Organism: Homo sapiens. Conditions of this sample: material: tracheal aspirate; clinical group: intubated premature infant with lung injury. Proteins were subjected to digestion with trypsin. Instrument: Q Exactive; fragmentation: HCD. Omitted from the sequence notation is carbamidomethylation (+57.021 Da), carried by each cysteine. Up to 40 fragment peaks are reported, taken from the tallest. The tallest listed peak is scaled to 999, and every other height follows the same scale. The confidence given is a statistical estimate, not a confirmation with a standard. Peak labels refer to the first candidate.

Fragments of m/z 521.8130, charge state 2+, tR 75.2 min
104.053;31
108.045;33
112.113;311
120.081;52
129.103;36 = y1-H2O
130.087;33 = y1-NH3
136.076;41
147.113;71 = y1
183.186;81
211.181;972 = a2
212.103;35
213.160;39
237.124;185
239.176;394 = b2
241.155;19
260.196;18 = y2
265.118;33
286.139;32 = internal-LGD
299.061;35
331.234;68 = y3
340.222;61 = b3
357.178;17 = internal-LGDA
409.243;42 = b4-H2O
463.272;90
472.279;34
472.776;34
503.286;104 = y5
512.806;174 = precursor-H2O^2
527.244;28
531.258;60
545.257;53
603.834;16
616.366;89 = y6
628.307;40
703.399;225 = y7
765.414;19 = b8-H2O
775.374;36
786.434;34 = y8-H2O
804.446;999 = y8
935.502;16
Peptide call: [+26.0157]-VLTSLGDAIK
ID confidence: low, 60%
Lower-ranked matches: other, low, 40%
Observed mass: 1041.611 Da